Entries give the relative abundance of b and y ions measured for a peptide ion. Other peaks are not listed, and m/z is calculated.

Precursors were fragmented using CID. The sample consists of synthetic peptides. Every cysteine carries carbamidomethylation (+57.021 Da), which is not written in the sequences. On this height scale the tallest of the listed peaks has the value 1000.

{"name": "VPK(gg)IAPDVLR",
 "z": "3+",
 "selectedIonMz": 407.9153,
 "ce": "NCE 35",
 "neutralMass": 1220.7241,
 "ions": [[276.679,10,"b4 2+"],[300.179,1000,"y5 2+"],[312.197,240,"b5 2+"],[335.698,130,"y6 2+"],[360.724,70,"b6 2+"],[387.271,100,"y3"],[418.237,50,"b7 2+"],[439.266,10,"b3"],[467.771,70,"b8 2+"],[502.298,130,"y4"],[513.309,50,"y8 2+"],[524.313,60,"b9 2+"],[552.350,80,"b4"],[561.835,110,"y9 2+"],[599.351,390,"y5"],[623.388,470,"b5"],[670.388,10,"y6"]]}

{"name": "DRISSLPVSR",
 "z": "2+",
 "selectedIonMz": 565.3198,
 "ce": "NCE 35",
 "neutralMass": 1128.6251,
 "ions": [[175.119,10,"y1"],[272.135,30,"b2"],[458.272,60,"y4"],[472.251,40,"b4"],[478.264,20,"b9 2+"],[507.806,1000,"y9 2+"],[559.283,20,"b5"],[571.356,20,"y5"],[658.388,20,"y6"],[672.367,80,"b6"],[745.420,70,"y7"],[858.504,100,"y8"],[868.489,30,"b8"],[955.521,40,"b9"]]}

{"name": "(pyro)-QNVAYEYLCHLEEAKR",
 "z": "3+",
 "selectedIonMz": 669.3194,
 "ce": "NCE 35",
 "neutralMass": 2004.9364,
 "ions": [[226.082,10,"b2"],[325.151,200,"b3"],[396.188,250,"b4"],[441.743,20,"y7 2+"],[503.294,20,"y4"],[521.759,60,"y8 2+"],[559.251,60,"b5"],[578.301,130,"y9 2+"],[632.336,20,"y5"],[659.832,240,"y10 2+"],[688.294,20,"b6"],[724.354,800,"y11 2+"],[745.420,10,"y6"],[805.885,1000,"y12 2+"],[841.404,540,"y13 2+"],[851.357,20,"b7"],[882.479,10,"y7"],[890.938,20,"y14 2+"]]}

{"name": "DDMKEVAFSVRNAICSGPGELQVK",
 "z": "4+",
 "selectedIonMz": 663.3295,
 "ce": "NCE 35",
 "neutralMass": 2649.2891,
 "ions": [[244.166,28,"y4 2+"],[246.181,14,"y2"],[374.240,42,"y3"],[385.724,778,"y7 2+"],[395.176,42,"b7 2+"],[414.235,111,"y8 2+"],[457.751,83,"y9 2+"],[464.891,28,"b12 3+"],[468.710,28,"b8 2+"],[487.324,111,"y4"],[488.570,167,"b13 3+"],[490.197,28,"b4"],[510.268,14,"y14 3+"],[512.226,28,"b9 2+"],[526.264,361,"b14 3+"],[537.766,194,"y10 2+"],[543.291,28,"y15 3+"],[561.760,56,"b10 2+"],[572.302,278,"y16 3+"],[579.608,472,"b15 3+"],[594.308,97,"y11 2+"],[608.619,83,"b16 3+"],[616.366,236,"y5"],[619.239,125,"b5"],[621.324,14,"y17 3+"],[627.626,125,"b17 3+"],[629.827,69,"y12 2+"],[639.811,111,"b11 2+"],[645.004,222,"y18 3+"],[673.388,167,"y6"],[678.026,28,"y19 3+"],[678.984,14,"b19 3+"],[686.848,56,"y13 2+"],[696.832,111,"b12 2+"],[718.308,83,"b6"],[721.041,42,"y20 3+"],[721.998,69,"b20 3+"],[732.351,514,"b13 2+"],[759.693,97,"b21 3+"],[763.739,97,"y21 3+"],[764.899,125,"y14 2+"],[770.441,917,"y7"],[789.345,1000,"b7"],[802.379,236,"b22 3+"],[807.419,56,"y22 3+"],[814.433,56,"y15 2+"],[827.462,139,"y8"],[835.402,333,"b23 3+"],[845.761,42,"y23 3+"],[857.949,42,"y16 2+"],[868.908,264,"b15 2+"],[912.424,194,"b16 2+"],[914.494,181,"y9"],[931.483,125,"y17 2+"],[936.413,28,"b8"],[940.935,792,"b17 2+"],[1023.445,14,"b9"],[1074.525,69,"y10"],[1082.494,28,"b20 2+"]]}

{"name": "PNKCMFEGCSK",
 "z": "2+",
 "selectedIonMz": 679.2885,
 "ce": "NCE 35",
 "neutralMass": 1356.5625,
 "ions": [[212.103,100,"b2"],[234.145,50,"y2"],[340.198,180,"b3"],[394.175,40,"y3"],[451.197,490,"y4"],[454.194,20,"b7 2+"],[482.704,30,"b8 2+"],[500.229,160,"b4"],[509.693,10,"y8 2+"],[562.720,70,"b9 2+"],[573.741,470,"y9 2+"],[580.240,280,"y5"],[606.236,60,"b10 2+"],[631.269,670,"b5"],[727.308,400,"y6"],[778.337,170,"b6"],[858.348,520,"y7"],[907.380,300,"b7"],[964.402,40,"b8"],[1018.379,1000,"y8"],[1124.432,120,"b9"],[1146.474,360,"y9"],[1211.464,70,"b10"],[1260.517,40,"y10"]]}

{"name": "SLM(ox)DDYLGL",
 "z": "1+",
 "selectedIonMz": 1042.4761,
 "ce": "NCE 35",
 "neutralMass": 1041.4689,
 "ions": [[463.186,40,"b4"],[578.213,100,"b5"],[695.325,100,"y6"],[741.276,420,"b6"],[842.360,70,"y7"],[854.360,1000,"b7"],[911.382,430,"b8"]]}

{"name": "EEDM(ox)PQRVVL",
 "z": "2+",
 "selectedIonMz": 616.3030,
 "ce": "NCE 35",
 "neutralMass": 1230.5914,
 "ions": [[231.170,70,"y2"],[259.092,20,"b2"],[330.239,10,"y3"],[356.229,30,"y6 2+"],[374.119,20,"b3"],[429.747,30,"y7 2+"],[451.687,20,"b7 2+"],[486.340,510,"y4"],[487.260,70,"y8 2+"],[501.221,250,"b8 2+"],[521.155,20,"b4"],[550.756,1000,"b9 2+"],[551.782,660,"y9 2+"],[711.451,50,"y6"],[746.266,20,"b6"],[858.487,20,"y7"],[902.367,20,"b7"],[973.514,30,"y8"],[1001.436,120,"b8"],[1100.504,20,"b9"]]}

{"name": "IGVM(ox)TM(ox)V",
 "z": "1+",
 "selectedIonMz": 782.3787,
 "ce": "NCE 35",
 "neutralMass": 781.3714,
 "ions": [[265.122,90,"y2"],[270.181,90,"b3"],[366.169,358,"y3"],[417.217,1000,"b4"],[513.205,552,"y4"],[518.264,254,"b5"],[612.273,299,"y5"],[665.300,806,"b6"],[669.295,119,"y6"]]}

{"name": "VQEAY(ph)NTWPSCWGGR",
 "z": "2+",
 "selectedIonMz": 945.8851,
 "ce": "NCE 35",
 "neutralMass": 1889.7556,
 "ions": [[357.177,10,"b3"],[475.241,20,"y4"],[635.272,30,"y5"],[671.244,30,"b5"],[722.304,40,"y6"],[785.287,20,"b6"],[819.357,1000,"y7"],[832.322,40,"y13 2+"],[886.334,70,"b7"],[896.351,30,"y14 2+"],[1005.436,150,"y8"],[1072.414,310,"b8"],[1106.484,50,"y9"],[1220.527,70,"y10"],[1416.529,10,"b11"],[1463.556,30,"y11"],[1534.593,30,"y12"],[1602.608,20,"b12"]]}

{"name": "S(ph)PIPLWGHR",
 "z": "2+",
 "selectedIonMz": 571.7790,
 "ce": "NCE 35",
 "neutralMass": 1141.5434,
 "ions": [[175.119,20,"y1"],[265.058,20,"b2"],[312.178,20,"y2"],[334.685,10,"y5 2+"],[369.199,110,"y3"],[378.142,390,"b3"],[383.211,180,"y6 2+"],[439.753,240,"y7 2+"],[475.195,20,"b4"],[488.280,260,"y8 2+"],[555.279,120,"y4"],[588.279,30,"b5"],[668.363,20,"y5"],[765.415,1000,"y6"],[774.359,30,"b6"],[968.439,20,"b8"]]}